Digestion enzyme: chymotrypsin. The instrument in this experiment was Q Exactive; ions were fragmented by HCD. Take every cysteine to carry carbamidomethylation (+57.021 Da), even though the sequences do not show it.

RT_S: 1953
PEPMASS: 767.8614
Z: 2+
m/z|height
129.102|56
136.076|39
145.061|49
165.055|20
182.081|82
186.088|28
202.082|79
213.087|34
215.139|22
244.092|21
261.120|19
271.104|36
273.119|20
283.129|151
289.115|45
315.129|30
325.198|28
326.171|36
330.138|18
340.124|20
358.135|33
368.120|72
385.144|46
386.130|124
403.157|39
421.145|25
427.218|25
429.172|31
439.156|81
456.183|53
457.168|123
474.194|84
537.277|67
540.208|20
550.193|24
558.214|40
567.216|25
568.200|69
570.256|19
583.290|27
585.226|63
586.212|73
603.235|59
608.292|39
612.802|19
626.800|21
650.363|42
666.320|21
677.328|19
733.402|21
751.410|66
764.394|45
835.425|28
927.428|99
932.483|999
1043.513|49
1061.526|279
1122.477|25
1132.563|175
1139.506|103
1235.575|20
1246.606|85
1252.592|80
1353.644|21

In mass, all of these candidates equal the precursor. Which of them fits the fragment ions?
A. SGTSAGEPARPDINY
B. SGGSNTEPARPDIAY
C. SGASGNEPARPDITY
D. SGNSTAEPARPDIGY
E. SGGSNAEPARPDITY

Option E: SGGSNAEPARPDITY.

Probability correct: 0.99
Fragment assignments: immonium Y = 136.076; b_2 = 145.061; y_1 = 182.081; int. NA = 186.088; b_3 = 202.082; int. PD = 213.087; int. IT = 215.139; a_4 = 261.120; b_4-H2O = 271.104; int. SNA = 273.119; y_2 = 283.129; b_4 = 289.115; int. NAE = 315.129; int. PAR = 325.198; int. PDI = 326.171; int. GSNA = 330.138; b_5-H2O = 385.144; b_5-NH3 = 386.130; b_5 = 403.157; int. PDIT = 427.218; b_6-H2O = 456.183; b_6-NH3 = 457.168; b_6 = 474.194; int. PARPD = 537.277; b_12 2+ = 570.256; b_7-H2O = 585.226; b_7-NH3 = 586.212; b_7 = 603.235; y_5 = 608.292; b_13 2+ = 626.800; int. PARPDI = 650.363; b_14 2+ = 677.328; y_6 = 764.394; y_7 = 835.425; b_10 = 927.428; y_8 = 932.483; y_9-H2O = 1043.513; y_9 = 1061.526; b_12-NH3 = 1122.477; y_10 = 1132.563; b_12 = 1139.506; b_13-NH3 = 1235.575; y_11 = 1246.606; b_13 = 1252.592; b_14 = 1353.644